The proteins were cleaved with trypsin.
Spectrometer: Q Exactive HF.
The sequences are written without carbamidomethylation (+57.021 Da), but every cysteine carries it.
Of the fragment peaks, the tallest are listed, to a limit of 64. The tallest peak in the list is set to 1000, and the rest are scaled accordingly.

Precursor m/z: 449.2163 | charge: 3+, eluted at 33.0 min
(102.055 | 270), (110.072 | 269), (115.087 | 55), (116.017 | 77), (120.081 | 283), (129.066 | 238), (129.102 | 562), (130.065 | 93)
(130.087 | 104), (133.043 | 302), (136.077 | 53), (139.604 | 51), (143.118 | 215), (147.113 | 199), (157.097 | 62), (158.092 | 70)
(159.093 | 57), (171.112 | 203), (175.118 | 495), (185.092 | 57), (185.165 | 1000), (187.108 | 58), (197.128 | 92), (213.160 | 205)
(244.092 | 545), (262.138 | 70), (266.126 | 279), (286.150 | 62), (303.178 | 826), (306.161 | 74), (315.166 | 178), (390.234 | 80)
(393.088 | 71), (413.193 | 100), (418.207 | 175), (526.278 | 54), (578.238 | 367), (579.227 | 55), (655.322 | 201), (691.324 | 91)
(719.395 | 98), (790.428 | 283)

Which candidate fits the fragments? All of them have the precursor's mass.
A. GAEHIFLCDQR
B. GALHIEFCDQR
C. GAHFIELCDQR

C.

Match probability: 99%
Matched peaks:
303.178 y(2)
244.092 internal DQ
175.118 y(1)
578.238 y(4)
133.043 immonium C(cam)
120.081 immonium F
266.126 b(3)
102.055 immonium E
110.072 immonium H
129.066 b(2)
655.322 b(6)
418.207 y(3)
413.193 b(4)
691.324 y(5)
158.092 y(1)-NH3
286.150 y(2)-NH3
526.278 b(5)